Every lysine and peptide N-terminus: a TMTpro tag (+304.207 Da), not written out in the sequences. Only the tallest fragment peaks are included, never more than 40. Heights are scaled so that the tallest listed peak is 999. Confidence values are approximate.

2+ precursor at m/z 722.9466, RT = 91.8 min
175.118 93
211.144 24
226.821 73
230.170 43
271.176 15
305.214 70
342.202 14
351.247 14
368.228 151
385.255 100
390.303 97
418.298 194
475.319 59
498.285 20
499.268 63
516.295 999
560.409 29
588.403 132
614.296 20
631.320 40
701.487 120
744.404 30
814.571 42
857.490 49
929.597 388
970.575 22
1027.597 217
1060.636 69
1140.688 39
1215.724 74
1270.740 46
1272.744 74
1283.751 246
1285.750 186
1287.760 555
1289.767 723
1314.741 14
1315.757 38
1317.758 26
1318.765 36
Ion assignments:
* 516.295 = y4
* 929.597 = b6
* 1027.597 = y9
* 418.298 = b1
* 368.228 = y3-NH3
* 588.403 = b3
* 701.487 = b4
* 385.255 = y3
* 390.303 = a1
* 175.118 = y1
* 305.214 = cleaved tag
* 1060.636 = b7
* 499.268 = y4-NH3
* 475.319 = b2
* 857.490 = y7
* 814.571 = b5
* 631.320 = y5
* 744.404 = y6
* 560.409 = a3
* 211.144 = int PL
* 970.575 = y8
* 614.296 = y5-NH3
* 498.285 = y4-H2O
* 271.176 = y2-NH3
* 342.202 = int LLD
Hits:
#1 IGLLLDMPLR, 0.99
Mods: only the fixed ones
Calculated monoisotopic mass: 1443.8808 Da
Error: -1.5 ppm
Matched intensity: 58%

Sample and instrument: Peptides were produced with trypsin as the protease. Which instrument? Orbitrap Fusion Lumos.